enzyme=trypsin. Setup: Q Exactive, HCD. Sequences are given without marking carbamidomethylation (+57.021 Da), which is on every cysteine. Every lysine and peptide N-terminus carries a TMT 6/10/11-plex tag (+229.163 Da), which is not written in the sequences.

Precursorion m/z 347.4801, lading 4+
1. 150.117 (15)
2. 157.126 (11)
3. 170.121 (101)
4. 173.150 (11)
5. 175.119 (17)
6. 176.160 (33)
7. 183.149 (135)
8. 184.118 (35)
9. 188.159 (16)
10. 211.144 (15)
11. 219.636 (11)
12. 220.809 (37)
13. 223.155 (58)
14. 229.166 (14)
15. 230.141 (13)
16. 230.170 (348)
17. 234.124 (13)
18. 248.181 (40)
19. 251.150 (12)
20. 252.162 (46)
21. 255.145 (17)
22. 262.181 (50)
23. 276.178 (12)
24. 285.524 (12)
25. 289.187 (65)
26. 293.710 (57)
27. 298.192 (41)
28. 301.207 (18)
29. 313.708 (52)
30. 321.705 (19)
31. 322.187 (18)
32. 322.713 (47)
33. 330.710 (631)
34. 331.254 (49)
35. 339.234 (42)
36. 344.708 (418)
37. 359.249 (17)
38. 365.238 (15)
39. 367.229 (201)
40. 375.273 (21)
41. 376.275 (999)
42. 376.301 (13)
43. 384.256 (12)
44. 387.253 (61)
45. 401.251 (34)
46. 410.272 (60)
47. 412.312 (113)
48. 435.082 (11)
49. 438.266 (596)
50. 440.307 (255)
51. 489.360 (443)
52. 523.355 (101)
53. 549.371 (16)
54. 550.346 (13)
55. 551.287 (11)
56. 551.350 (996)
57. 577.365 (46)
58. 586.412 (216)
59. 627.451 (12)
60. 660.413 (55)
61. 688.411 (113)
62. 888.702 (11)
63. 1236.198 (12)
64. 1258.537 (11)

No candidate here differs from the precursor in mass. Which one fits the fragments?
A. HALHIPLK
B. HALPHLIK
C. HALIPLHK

Option A.

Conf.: 99%
Identified fragments: y(1) at 376.275, b(3) at 551.350, b(2) at 438.266, y(2) at 489.360, b(4) 2+ at 344.708, whole tag at 230.170, y(3) at 586.412, b(1) at 367.229, internal-IP-CO at 183.149, b(4) at 688.411, a(3) at 523.355, a(2) at 410.272, internal-LH-CO at 223.155, y(3) 2+ at 293.710, a(4) at 660.413, a(1) at 339.234, b(1) 2+ at 184.118, b(5) 2+ at 401.251, internal-ALH at 322.187, y(1)-NH3 at 359.249, internal-IP at 211.144, b(4) 3+ at 230.141, internal-LH at 251.150, b(3) 2+ at 276.178, b(2) 2+ at 219.636